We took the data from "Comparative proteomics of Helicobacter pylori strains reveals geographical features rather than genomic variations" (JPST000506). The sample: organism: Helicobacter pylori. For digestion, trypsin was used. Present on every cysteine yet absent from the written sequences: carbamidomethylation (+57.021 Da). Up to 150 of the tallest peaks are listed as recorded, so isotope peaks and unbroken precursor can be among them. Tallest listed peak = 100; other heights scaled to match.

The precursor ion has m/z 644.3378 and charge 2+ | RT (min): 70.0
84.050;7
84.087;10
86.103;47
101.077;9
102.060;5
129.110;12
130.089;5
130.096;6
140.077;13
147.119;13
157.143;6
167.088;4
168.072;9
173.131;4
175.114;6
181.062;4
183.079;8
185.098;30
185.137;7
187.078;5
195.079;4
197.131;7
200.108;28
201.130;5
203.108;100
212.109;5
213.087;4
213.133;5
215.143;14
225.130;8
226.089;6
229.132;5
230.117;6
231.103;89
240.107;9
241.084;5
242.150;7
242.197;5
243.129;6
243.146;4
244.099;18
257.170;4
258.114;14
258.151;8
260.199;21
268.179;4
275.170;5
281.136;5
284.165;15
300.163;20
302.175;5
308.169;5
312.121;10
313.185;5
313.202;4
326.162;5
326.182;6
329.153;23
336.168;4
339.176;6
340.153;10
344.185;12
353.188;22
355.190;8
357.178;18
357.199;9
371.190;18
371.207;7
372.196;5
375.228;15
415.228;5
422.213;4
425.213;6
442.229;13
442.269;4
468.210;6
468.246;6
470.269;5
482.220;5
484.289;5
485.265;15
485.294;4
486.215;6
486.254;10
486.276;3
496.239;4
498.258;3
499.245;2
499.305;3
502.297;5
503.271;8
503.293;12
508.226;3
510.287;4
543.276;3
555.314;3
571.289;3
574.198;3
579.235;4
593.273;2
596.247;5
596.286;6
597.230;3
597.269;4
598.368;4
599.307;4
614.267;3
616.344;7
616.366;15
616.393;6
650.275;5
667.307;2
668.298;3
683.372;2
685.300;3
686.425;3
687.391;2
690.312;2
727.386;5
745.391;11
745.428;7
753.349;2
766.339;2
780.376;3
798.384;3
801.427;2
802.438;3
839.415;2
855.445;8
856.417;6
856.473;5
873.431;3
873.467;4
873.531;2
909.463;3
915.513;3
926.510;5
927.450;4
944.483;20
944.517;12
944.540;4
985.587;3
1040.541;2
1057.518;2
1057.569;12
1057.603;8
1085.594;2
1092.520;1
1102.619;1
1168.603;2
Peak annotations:
- 147.119: y1
- 260.199: y2
- 375.228: y3
- 503.293: y4
- 616.366: y5
- 745.391: y6
- 873.467: y7
- 944.517: y8
- 1057.603: y9
- 231.103: b2
- 344.185: b3
- 415.228: b4
- 543.276: b5
- 130.089: y1-NH3
- 485.265: y4-H2O
- 486.254: y4-NH3
- 598.368: y5-H2O
- 727.386: y6-H2O
- 855.445: y7-H2O
- 856.473: y7-NH3
- 926.510: y8-H2O
- 1040.541: y9-NH3
- 1168.603: y10-H2O
- 213.087: b2-H2O
- 326.162: b3-H2O
- 203.108: a2
- 313.185: IAQ internal
- 329.153: AQE internal
- 357.178: LQD internal
- 442.229: EIAQ internal
- 470.269: LQDL internal
Possible sequences:
* TEIAQELQDLK, secure
PTMs: none | Monoisotopic mass: 1286.6718 Da | Share of listed intensity explained: 37% | Backbone bonds with an ion: 9 of 10 | Protein: Anthranilate synthase component 1 (trpE, O25869) | Position in protein: 192-202 | Taxon: Helicobacter pylori | Measured neutral mass: 1286.661 Da | Order not fixed by the main ion series: T1-E2